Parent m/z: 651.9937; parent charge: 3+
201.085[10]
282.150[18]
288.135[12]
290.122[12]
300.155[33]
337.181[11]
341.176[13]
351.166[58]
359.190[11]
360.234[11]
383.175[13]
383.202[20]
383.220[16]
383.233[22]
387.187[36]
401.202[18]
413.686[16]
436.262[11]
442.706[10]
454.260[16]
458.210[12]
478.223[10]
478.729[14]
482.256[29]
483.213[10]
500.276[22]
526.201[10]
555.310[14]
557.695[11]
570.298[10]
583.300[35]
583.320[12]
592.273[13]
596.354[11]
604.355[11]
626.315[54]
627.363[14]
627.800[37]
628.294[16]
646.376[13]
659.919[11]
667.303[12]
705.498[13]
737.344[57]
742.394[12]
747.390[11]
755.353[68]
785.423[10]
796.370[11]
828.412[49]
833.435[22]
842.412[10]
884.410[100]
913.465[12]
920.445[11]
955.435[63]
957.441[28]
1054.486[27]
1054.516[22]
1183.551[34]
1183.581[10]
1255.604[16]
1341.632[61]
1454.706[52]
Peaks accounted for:
383.22: y3
626.32: y5
755.35: y6
884.41: y7
442.71: y7++
955.44: y8
478.22: y8++
1054.52: y9
1183.55: y10
592.27: y10++
627.80: y11++
1341.63: y12
1454.71: y13
201.09: b2
300.16: b3
387.19: b4
500.28: b5
737.34: y6-H2O
282.15: b3-H2O
482.26: b5-H2O
359.19: a4
401.20: int(LSAE)
Hits:
1. EAVSILSAEVAEEGWHAR (firm, 99%)
Monoisotopic mass: 1952.9592 Da | Protein match: tRNA pseudouridine synthase A (truA, B8GYF0) | Position in protein: 86-103 | Stretches of unproven order: E1-A2, G14-W15, H16-R18

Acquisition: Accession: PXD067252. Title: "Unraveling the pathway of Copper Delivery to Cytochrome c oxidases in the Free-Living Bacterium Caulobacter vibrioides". Sample: Caulobacter vibrioides NA1000. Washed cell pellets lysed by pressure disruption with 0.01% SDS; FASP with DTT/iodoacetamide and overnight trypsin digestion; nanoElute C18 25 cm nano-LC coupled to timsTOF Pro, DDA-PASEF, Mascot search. Experimental condition: strain: NA1000; material: whole cells. Protease for the digest: trypsin. MS/MS acquired on timsTOF Pro.